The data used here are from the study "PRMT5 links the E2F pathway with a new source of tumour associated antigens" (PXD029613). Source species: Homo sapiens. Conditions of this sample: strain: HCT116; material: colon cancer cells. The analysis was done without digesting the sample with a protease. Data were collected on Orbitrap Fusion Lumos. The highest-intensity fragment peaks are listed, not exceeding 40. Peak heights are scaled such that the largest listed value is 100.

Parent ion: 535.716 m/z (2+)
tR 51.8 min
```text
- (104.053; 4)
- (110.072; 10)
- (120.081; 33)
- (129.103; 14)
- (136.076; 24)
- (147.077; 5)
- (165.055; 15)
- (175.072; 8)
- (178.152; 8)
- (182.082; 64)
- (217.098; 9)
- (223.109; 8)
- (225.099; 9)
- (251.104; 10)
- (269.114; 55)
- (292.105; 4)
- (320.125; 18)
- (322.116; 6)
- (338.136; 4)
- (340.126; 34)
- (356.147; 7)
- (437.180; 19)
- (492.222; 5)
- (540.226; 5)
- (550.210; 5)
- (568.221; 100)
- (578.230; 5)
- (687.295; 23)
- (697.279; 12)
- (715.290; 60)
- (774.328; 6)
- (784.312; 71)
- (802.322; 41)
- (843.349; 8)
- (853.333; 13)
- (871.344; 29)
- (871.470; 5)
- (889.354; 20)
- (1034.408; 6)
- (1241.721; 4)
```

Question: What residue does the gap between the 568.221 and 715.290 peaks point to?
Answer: gap=147.069; residue=phenylalanine (F); residue mass=147.068

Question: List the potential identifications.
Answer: {"HSDPMFSSY": "99%"}

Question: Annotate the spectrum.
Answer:
104.05,imm(M)
110.07,imm(H)
120.08,imm(F)
136.08,imm(Y)
147.08,int SS-CO
175.07,int SS
182.08,y1
225.10,b2
251.10,y2-H2O
269.11,y2
322.12,b3-H2O
338.14,y3-H2O
340.13,b3
356.15,y3
437.18,b4
540.23,a5
550.21,b5-H2O
568.22,b5
687.30,a6
697.28,b6-H2O
715.29,b6
774.33,a7
784.31,b7-H2O
802.32,b7
871.34,b8-H2O
889.35,b8

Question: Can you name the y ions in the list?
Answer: y1, y2 and y3.